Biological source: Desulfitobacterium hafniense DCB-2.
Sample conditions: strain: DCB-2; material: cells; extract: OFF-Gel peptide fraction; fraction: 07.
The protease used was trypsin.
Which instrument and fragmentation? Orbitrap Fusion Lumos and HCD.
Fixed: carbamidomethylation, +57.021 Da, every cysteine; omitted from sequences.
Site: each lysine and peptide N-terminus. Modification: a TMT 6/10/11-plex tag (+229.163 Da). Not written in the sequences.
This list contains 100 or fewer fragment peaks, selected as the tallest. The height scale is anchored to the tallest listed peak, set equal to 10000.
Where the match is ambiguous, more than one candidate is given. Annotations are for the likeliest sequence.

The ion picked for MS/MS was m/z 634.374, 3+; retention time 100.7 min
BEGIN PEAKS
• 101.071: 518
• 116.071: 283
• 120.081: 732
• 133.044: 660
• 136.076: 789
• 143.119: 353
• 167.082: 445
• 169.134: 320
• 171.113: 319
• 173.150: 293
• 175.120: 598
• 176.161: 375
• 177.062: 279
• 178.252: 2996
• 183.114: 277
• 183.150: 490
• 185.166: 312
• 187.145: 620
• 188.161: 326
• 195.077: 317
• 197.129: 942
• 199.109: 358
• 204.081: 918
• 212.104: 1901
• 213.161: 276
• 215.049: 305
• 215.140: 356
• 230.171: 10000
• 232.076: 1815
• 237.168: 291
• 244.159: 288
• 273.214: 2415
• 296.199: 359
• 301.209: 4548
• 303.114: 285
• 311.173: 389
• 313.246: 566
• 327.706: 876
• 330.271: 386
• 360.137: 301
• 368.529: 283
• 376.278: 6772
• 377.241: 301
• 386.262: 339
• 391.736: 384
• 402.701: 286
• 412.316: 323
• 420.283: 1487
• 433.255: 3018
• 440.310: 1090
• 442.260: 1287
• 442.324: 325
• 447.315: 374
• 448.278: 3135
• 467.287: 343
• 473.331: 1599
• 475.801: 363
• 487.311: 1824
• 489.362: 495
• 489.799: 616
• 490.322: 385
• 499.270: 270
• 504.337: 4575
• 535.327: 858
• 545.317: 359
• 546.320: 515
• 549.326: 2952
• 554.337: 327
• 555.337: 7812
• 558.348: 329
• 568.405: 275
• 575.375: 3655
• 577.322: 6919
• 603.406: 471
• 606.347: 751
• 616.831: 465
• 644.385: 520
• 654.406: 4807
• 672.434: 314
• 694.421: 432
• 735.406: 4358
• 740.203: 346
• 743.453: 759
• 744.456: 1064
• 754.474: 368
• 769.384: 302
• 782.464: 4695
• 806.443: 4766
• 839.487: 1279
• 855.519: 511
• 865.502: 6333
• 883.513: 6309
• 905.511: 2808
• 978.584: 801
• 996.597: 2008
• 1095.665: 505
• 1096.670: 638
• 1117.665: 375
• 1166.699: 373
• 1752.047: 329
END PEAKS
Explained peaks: {"376.278": "y(1)", "504.337": "y(2)", "575.375": "y(3)", "735.406": "y(4)", "806.443": "y(5)", "905.511": "y(6)", "440.310": "b(2)", "555.337": "b(3)", "654.406": "b(4)", "782.464": "b(5)", "883.513": "b(6)", "996.597": "b(7)", "1095.665": "b(8)", "1166.699": "b(9)", "487.311": "y(2)-NH3", "244.159": "y(2)-NH3^2", "558.348": "y(3)-NH3", "865.502": "b(6)-H2O", "978.584": "b(7)-H2O", "412.316": "a(2)", "754.474": "a(5)", "855.519": "a(6)", "143.119": "internal-VA-CO", "171.113": "internal-VA", "185.166": "internal-IV-CO", "187.145": "internal-TI-CO", "197.129": "internal-TI-H2O", "204.081": "internal-AC-CO", "213.161": "internal-IV", "215.140": "internal-TI", "232.076": "internal-AC", "303.114": "internal-ACA", "360.137": "internal-CAQ", "101.071": "immonium Q", "133.044": "immonium C(cam)", "230.171": "intact tag", "1096.670": "b(8) 13C"}
Best candidate: PLDVQTIVACAQK (0.99)
PTMs: only the fixed ones
Monoisotopic mass: 1900.0858 Da
Matched intensity: 60%
Cleavages seen: 11 of 12
Protein: Transketolase central region (Dhaf_4744, B8FYY7)
Residues: 227-239
Protein's organism: Desulfitobacterium hafniense
Precursor neutral mass: 1900.100 Da
Stretches of unproven order: P1-L2